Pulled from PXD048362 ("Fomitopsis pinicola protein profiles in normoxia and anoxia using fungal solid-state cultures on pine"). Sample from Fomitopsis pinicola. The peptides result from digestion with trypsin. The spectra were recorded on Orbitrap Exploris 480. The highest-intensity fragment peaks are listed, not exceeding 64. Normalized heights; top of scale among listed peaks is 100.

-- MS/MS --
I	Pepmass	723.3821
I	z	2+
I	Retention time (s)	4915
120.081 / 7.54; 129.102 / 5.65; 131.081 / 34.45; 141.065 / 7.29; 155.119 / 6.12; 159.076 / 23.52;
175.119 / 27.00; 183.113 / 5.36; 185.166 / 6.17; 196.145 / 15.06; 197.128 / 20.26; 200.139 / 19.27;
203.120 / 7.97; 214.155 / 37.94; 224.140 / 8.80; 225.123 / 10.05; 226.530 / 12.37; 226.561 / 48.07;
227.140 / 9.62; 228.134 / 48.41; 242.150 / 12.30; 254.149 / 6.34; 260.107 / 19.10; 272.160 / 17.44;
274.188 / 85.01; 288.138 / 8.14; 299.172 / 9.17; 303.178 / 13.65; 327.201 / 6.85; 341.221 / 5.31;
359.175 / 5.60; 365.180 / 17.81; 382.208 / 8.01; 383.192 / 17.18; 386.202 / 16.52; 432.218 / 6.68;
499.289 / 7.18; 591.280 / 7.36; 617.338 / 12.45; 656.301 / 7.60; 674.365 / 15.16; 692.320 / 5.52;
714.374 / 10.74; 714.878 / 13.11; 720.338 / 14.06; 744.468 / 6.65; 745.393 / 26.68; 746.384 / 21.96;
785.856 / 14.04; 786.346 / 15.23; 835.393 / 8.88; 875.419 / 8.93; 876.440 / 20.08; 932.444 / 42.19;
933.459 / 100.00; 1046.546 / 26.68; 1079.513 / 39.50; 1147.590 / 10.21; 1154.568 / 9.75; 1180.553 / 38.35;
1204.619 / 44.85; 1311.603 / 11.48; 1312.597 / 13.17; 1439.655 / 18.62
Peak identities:
175.12	y(1) +R
274.19	y(2) +V
674.37	y(5) +WVD
745.39	y(6) +A
876.44	y(7) +M
933.46	y(8) +G
1046.55	y(9) +L
1147.59	y(10) +T
1204.62	y(11) +G
242.15	b(2) +QL
299.17	b(3) +G
224.14	b(2)-H2O
225.12	b(2)-NH3
382.21	b(4)-H2O
383.19	b(4)-NH3
1154.57	b(11)-H2O
214.16	a(2)
714.37	precursor-H2O++
260.11	internal GMA
714.88	precursor-H2O++ 13C
Best match: QLGTLGMAWVDVR
Confidence in the match: near certain, 99%
Calculated monoisotopic mass: 1444.7497 Da | Mass error: -0.0 ppm | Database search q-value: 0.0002
Probable co-eluting peptide: SALNIVMGAMTFGEEGKEGAR (3+), giving b(2) 159.08, b(3) 272.16, y(3) 303.18, b(4) 386.20, y(4) 432.22, b(5) 499.29, y(6) 617.34, y(7) 746.38, y(8) 875.42, y(9) 932.44, y(10) 1079.51, y(11) 1180.55, y(12) 1311.60, y(14) 1439.66